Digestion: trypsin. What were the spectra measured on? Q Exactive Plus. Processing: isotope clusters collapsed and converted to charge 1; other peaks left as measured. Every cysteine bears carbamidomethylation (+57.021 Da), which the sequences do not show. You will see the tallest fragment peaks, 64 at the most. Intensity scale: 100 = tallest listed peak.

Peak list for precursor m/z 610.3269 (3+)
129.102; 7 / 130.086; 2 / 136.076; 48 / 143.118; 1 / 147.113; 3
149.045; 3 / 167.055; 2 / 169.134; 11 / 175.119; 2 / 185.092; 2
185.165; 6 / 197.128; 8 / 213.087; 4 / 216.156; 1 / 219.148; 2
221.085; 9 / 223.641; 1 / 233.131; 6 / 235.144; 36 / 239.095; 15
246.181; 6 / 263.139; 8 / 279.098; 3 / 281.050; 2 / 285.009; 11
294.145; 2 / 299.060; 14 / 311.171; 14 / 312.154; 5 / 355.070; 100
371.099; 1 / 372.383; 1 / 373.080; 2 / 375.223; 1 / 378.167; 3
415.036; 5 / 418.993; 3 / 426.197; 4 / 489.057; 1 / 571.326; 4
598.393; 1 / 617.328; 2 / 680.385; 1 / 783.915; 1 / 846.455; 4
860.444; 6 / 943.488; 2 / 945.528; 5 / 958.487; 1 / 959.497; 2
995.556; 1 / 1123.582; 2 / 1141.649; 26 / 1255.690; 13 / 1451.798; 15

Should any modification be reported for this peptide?
No modifications to list.

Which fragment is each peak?
129.10 y1-H2O | 130.09 y1-NH3 | 136.08 Imm-Y | 147.11 y1 | 235.14 a2 | 246.18 y2 | 263.14 b2 | 311.17 int. PVN | 312.15 int. DPV | 375.22 y3 | 378.17 b3 | 426.20 int. DPVN | 571.33 y10++ | 783.92 y14++ | 846.46 y7 | 945.53 y8 | 1141.65 y10 | 1255.69 y11 | 1451.80 y13

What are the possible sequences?
VYDPVNPVVDKEVEVK
Match probability: 99%
Runners-up: none in contention

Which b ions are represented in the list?
b2 and b3.

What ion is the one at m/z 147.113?
m/z 147.113 is assigned as y1, that is, the last residue (K), charge 1+.

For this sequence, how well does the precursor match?
The theoretical value, m/z 610.3279, yields a relative error of -1.6 ppm.

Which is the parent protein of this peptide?
Uncharacterized protein (NVIE_012550, A0A060HIZ1), residues 74 to 89.